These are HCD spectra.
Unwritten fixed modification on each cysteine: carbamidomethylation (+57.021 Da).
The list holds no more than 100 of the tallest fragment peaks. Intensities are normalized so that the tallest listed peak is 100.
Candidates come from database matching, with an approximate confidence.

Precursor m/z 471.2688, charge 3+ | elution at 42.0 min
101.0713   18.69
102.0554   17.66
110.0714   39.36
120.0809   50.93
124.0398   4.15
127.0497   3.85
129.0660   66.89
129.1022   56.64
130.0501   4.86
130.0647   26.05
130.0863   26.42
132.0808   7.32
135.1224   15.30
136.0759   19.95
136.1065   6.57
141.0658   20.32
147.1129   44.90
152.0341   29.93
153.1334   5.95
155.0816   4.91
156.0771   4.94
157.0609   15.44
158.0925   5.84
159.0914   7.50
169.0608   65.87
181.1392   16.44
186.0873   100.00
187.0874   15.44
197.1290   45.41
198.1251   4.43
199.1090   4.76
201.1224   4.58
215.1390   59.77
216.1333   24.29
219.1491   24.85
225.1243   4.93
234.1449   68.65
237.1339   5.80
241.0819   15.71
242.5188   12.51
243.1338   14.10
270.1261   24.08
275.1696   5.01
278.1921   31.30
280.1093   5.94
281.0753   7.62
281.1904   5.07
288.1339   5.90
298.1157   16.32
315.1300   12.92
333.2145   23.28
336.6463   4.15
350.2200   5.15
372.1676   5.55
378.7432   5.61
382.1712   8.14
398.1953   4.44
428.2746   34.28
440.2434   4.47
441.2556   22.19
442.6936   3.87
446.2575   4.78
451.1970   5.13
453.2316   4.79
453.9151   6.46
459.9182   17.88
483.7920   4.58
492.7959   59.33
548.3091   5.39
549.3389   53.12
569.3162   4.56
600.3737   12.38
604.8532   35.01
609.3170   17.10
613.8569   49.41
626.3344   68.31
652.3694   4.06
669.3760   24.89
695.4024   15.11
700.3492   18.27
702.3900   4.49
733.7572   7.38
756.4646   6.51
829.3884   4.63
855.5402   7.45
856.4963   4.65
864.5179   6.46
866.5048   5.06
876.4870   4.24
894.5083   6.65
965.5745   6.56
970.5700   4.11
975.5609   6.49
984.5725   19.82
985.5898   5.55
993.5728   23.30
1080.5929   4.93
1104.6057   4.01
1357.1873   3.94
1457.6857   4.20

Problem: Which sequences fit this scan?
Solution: GQEIEVRPGIVSK (99%)

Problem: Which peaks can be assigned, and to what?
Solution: 101.0713: immonium Q, 102.0554: immonium E, 129.1022: y1-H2O, 130.0863: y1-NH3, 147.1129: y1, 155.0816: internal PG, 158.0925: a2, 169.0608: b2-NH3, 186.0873: b2, 215.1390: y4-NH3 2+, 216.1333: y2-H2O, 225.1243: internal EI-H2O, 234.1449: y2, 243.1338: internal EI, 315.1300: b3, 333.2145: y3, 378.7432: y7 2+, 428.2746: y8 2+, 483.7920: y9-H2O 2+, 492.7959: y9 2+, 549.3389: y10 2+, 600.3737: y6, 604.8532: y11-H2O 2+, 613.8569: y11 2+, 669.3760: y12-NH3 2+, 756.4646: y7, 855.5402: y8, 984.5725: y9

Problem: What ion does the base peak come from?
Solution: You are looking at b2 at m/z 186.0873, which corresponds to the first 2 residues (GQ), charge 1+.

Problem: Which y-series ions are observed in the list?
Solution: y1, y2, y3, y6, y7, y8, y9, y10 and y11.